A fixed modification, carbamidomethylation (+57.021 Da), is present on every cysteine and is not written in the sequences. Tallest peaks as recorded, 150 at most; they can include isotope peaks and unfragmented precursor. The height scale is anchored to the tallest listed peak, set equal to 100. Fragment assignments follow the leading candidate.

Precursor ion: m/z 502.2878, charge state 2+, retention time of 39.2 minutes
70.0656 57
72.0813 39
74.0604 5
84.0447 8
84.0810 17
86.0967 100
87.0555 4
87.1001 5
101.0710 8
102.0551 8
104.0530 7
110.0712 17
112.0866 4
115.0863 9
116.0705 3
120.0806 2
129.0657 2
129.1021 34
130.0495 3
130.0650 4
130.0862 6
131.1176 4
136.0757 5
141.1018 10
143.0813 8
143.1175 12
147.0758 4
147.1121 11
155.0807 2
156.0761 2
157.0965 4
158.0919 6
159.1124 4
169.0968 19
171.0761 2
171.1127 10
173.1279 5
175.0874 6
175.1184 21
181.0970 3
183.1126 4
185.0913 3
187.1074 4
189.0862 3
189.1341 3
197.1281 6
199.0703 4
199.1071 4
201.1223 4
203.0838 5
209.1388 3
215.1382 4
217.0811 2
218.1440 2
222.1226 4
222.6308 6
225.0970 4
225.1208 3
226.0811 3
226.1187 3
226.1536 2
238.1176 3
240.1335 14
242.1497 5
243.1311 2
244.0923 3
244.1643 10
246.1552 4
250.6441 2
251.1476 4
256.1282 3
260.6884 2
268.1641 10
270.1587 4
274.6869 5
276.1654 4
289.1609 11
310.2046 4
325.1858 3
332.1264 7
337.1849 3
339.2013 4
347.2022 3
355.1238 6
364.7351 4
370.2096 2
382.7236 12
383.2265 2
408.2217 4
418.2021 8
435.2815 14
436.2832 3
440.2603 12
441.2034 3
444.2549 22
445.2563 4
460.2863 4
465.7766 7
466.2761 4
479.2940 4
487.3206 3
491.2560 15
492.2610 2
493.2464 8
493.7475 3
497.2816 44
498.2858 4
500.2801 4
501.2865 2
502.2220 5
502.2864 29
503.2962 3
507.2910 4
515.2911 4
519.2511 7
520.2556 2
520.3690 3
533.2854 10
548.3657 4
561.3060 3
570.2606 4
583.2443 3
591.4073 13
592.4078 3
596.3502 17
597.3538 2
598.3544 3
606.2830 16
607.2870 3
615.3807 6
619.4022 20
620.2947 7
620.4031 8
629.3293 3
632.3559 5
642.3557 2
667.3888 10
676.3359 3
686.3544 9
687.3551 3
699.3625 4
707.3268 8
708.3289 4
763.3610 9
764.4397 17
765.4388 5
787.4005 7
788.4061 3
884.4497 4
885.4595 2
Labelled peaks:
y1 +R 175.12
y2 +A 246.16
y4 +PP 440.26
y5 +G 497.28
y6 +V 596.35
y7 +A 667.39
y8 +P 764.44
y8++ 382.72
b2 +(-17.03)-QK 240.13
b3 +P 337.18
b4 +A 408.22
b5 +V 507.29
y1-NH3 158.09
b2-H2O 222.12
a1 84.04
a5 479.29
p++ 502.29
internal-PAV 268.16
internal-PAVG 325.19
immonium P 70.07
immonium V 72.08
immonium K-NH3 84.08
immonium Q 101.07
immonium R-NH3 112.09
y8++ 13C 383.23
y5 13C 498.29
y6 13C 597.35
y8 13C 765.44
Sequence: (-17.03)-QKPAVGPPAR
Match confidence: secure, 99%
Close rivals: -
Modified residues: cyclisation to pyroglutamate on the N-terminus
Elemental formula: C45H74N14O12
Precursor error: -0.0 ppm
Matched intensity: 32%
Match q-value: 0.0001
Species: Mus musculus
Order not shown by the fragments: Q1-K2

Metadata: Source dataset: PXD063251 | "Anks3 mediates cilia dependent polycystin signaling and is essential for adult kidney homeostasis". The sample was sourced from Mus musculus. The sample: strain: Pkd1 flox/flox; Pax8rtTA; TetOCre; material: primary kidney cell culture; extract: anti-Anks3 immunoprecipitate, 75 kDa gel band. The sample was digested using trypsin. Mass spectrometer: Q Exactive Plus.